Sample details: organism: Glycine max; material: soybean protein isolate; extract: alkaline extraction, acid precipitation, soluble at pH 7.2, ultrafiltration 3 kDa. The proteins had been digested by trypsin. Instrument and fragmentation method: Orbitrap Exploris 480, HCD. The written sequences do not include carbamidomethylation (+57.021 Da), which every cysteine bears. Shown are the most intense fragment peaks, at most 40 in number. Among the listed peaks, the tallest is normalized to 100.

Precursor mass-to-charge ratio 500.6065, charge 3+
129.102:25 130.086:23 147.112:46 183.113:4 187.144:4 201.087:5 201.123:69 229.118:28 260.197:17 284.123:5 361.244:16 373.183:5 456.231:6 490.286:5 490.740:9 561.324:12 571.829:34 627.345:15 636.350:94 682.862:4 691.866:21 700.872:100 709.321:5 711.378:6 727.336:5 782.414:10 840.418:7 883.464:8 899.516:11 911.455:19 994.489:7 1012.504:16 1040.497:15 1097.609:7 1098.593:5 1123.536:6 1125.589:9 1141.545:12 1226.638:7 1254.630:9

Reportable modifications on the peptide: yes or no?
No, none.

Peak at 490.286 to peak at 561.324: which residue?
The gap is 71.038, which matches alanine (A), residue mass 71.037.

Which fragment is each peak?
- 700.872: y13++
- 636.350: y12++
- 201.123: a2
- 147.112: y1
- 571.829: y11++
- 229.118: b2
- 129.102: y1-H2O
- 130.086: y1-NH3
- 691.866: y13-H2O++
- 260.197: y2
- 361.244: y3
- 627.345: y12-H2O++
- 561.324: y5
- 899.516: y9
- 373.183: internal ESR
- 201.087: internal AE
- 490.286: y4

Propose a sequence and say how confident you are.
1) VEESRPGAIAETLK (almost certain)

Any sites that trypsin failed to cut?
No site was missed.